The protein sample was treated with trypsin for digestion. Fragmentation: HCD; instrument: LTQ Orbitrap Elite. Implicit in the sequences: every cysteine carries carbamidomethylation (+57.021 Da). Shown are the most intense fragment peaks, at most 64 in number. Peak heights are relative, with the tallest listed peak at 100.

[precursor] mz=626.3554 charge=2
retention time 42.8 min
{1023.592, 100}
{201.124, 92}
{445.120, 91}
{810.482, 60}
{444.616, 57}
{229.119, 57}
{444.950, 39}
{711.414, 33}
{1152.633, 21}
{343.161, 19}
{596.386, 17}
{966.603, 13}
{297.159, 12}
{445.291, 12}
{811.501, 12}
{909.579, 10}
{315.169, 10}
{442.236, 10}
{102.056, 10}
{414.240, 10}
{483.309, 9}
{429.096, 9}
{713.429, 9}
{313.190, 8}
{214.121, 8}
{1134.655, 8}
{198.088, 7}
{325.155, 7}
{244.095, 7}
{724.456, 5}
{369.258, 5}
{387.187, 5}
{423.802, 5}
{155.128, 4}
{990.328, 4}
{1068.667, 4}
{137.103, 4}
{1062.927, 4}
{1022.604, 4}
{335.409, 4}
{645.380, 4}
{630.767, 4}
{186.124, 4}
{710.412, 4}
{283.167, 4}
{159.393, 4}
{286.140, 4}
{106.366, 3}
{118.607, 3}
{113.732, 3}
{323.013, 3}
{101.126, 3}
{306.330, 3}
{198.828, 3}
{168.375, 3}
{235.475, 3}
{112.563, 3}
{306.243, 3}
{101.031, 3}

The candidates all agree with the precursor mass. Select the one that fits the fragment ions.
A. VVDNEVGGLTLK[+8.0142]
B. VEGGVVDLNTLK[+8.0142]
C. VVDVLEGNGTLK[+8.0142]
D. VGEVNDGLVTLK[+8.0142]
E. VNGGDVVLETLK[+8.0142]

B; VEGGVVDLNTLK[+8.0142].

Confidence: 99%
Annotated peaks:
155.128: y1
369.258: y3
596.386: y5
711.414: y6
810.482: y7
1023.592: y10
1152.633: y11
229.119: b2
286.140: b3
343.161: b4
442.236: b5
325.155: b4-H2O
201.124: a2
315.169: a4
214.121: internal GGV
244.095: internal EGG
313.190: internal GGVV
102.056: immonium E